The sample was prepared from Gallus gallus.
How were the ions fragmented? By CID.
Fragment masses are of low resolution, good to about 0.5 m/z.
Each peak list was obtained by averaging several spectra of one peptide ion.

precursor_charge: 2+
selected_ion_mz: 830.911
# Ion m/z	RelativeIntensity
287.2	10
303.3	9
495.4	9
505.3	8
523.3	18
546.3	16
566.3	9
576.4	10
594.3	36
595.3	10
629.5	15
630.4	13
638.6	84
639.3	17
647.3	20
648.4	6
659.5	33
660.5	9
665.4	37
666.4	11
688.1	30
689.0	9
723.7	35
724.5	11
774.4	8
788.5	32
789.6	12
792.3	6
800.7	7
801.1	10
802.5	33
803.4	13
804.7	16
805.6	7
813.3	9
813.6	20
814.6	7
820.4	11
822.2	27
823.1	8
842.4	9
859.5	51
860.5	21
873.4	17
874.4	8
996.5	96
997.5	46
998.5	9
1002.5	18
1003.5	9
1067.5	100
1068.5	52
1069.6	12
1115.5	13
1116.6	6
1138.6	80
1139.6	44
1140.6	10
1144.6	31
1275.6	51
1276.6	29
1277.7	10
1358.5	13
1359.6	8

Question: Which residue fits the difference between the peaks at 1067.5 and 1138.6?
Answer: The step is 71.1; alanine (A) has residue mass 71.0 and matches it.

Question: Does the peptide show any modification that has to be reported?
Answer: No reportable modification.

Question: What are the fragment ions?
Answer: 303.3: y_3 | 546.3: y_5 | 659.5: y_6 | 788.5: y_7 | 859.5: y_8 | 996.5: y_9 | 1067.5: y_10 | 1138.6: y_11 | 1275.6: y_12 | 638.6: y_12^2 | 688.1: y_13^2 | 723.7: y_14^2 | 287.2: b_3 | 523.3: b_5 | 594.3: b_6 | 665.4: b_7 | 802.5: b_8 | 873.4: b_9 | 1002.5: b_10 | 1115.5: b_11 | 842.4: y_8-NH3 | 629.5: y_12-H2O^2 | 505.3: b_5-H2O | 576.4: b_6-H2O | 647.3: b_7-H2O | 495.4: a_5 | 566.3: a_6 | 774.4: a_8 | 822.2: prec-H2O^2 | 595.3: b_6 isotope | 660.5: y_6 isotope | 666.4: b_7 isotope | 789.6: y_7 isotope | 803.4: b_8 isotope | 860.5: y_8 isotope | 874.4: b_9 isotope | 997.5: y_9 isotope | 1003.5: b_10 isotope | 1068.5: y_10 isotope | 1116.6: b_11 isotope | 1139.6: y_11 isotope | 1276.6: y_12 isotope

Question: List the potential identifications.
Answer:
1) SQAVHAAHAEINEAGR (99%)

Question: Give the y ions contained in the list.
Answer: y3, y5, y6, y7, y8, y9, y10, y11, y12, y13 and y14.